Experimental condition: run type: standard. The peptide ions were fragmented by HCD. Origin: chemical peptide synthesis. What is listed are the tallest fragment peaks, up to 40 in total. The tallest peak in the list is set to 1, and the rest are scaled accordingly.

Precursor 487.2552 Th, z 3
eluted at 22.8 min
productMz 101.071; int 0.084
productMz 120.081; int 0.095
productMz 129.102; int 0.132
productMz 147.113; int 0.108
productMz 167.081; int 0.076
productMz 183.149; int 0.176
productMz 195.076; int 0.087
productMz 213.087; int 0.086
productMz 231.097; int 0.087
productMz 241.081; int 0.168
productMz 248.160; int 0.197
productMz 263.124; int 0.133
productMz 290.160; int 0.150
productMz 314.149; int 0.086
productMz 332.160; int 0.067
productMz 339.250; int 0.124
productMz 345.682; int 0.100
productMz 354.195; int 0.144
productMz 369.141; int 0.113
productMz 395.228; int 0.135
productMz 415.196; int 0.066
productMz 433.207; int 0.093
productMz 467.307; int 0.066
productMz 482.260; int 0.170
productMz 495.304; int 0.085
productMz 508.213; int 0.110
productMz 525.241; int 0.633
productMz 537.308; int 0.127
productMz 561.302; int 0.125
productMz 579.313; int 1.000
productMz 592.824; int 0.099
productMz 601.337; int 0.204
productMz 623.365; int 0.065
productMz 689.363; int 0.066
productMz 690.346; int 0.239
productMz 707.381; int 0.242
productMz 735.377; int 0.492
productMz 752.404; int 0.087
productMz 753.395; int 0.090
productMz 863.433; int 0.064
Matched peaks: 147.113 (y1 +K) | 248.160 (y2 +T) | 395.228 (y3 +F) | 482.260 (y4 +S) | 579.313 (y5 +P) | 290.160 (y5++) | 537.308 (y9++) | 601.337 (y10++ +Q) | 753.395 (b6) | 129.102 (y1-H2O) | 561.302 (y5-H2O) | 689.363 (y6-H2O) | 690.346 (y6-NH3) | 592.824 (y10-NH3++) | 241.081 (b2-H2O) | 369.141 (b3-H2O) | 525.241 (b4-H2O) | 263.124 (b4-H2O++) | 735.377 (b6-H2O) | 863.433 (b7-H2O) | 231.097 (a2) | 314.149 (internal-PSF-H2O) | 332.160 (internal-PSF) | 433.207 (internal-PSFT) | 495.304 (internal-QRPI) | 101.071 (imm Q) | 120.081 (imm F)
Ranked matches:
1) EEQRPIQPSFTK (99%)
Calculated mass: 1458.7467 Da
Precursor error: -2.0 ppm
Explained intensity: 78%
Cleavages seen: 8 of 11
Observed mass: 1458.744 Da
Order taken from the database: R4-I6